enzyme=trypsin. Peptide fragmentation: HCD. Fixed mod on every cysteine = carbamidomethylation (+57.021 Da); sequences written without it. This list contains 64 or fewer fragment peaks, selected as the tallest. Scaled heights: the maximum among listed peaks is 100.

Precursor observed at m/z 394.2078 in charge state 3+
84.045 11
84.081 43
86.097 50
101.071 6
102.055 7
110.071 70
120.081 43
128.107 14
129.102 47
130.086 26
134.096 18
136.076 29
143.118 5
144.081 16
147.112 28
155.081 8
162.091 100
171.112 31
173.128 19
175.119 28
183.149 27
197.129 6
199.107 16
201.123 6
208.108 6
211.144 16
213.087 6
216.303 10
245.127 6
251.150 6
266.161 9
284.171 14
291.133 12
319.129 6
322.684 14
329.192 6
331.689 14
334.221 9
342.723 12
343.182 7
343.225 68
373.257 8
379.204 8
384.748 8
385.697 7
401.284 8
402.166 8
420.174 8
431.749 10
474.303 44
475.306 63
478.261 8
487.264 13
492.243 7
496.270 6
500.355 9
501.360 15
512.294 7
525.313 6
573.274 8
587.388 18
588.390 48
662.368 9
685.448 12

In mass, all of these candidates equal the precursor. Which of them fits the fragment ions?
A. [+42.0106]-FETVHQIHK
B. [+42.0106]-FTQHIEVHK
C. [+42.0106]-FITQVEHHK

A; [+42.0106]-FETVHQIHK. Matched b and y fragment ions: 9 for A, 4 for B and 3 for C.

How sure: very likely
Interpreted peaks: 84.045 (imm. E-H2O), 84.081 (imm. K-NH3), 86.097 (imm. L/I), 101.071 (imm. Q), 102.055 (imm. E), 110.071 (imm. H), 120.081 (imm. F), 129.102 (y1-H2O), 130.086 (y1-NH3), 147.112 (y1), 162.091 (a1), 266.161 (y2-H2O), 284.171 (y2), 291.133 (a2), 319.129 (b2), 331.689 (y5(2+)), 402.166 (b3-H2O), 420.174 (b3), 431.749 (y7(2+)), 487.264 (y8-H2O(2+)), 496.270 (y8(2+)), 525.313 (y4), 662.368 (y5)